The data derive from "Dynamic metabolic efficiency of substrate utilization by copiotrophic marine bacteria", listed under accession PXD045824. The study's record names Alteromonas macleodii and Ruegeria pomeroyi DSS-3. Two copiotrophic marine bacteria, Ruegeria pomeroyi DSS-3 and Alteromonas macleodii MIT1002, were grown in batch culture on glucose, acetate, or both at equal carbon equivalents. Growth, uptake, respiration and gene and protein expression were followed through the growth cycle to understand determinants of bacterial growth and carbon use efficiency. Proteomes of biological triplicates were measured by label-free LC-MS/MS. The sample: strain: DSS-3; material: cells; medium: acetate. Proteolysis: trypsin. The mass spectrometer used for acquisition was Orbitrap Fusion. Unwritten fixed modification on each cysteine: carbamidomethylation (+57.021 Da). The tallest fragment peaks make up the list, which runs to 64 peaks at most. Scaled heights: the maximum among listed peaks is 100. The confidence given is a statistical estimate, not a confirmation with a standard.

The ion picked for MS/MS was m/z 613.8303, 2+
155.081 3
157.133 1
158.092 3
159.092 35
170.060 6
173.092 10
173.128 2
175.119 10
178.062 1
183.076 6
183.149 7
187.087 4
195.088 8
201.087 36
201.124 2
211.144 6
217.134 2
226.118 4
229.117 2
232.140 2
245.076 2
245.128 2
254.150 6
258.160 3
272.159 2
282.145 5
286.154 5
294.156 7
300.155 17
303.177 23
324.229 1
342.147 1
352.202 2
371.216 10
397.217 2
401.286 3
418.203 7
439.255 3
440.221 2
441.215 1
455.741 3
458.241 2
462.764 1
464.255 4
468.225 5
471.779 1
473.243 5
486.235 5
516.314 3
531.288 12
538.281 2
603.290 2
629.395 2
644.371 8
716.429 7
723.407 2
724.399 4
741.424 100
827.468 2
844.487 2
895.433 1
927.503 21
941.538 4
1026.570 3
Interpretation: EAVWPLLDAGR - 99%
Modified residues: none; Chemical formula: C56H87N15O16; Calculated mass: 1225.6455 Da; Precursor mass error: +0.4 ppm; Protein: Alcohol dehydrogenase, zinc-containing (SPO0231, Q5LX27); Protein positions: 282-292; Taxon: Ruegeria pomeroyi
Fragment matches: y1 (175.119), y2 (232.140), y3 (303.177), y4 (418.203), y5 (531.288), y6 (644.371), y7 (741.424), y7++ (371.216), y8 (927.503), y8++ (464.255), y9 (1026.570), b2 (201.087), b3 (300.155), b4 (486.235), y1-NH3 (158.092), y3-NH3 (286.154), y7-H2O (723.407), y7-NH3 (724.399), y8-NH3++ (455.741), b2-H2O (183.076), b3-H2O (282.145), b4-H2O (468.225), a2 (173.092), a3 (272.159), a4 (458.241), internal-PL-CO (183.149), internal-LD-CO (201.124), internal-PL (211.144), internal-LD (229.117), internal-PLL (324.229), internal-PLLD (439.255), immonium W (159.092)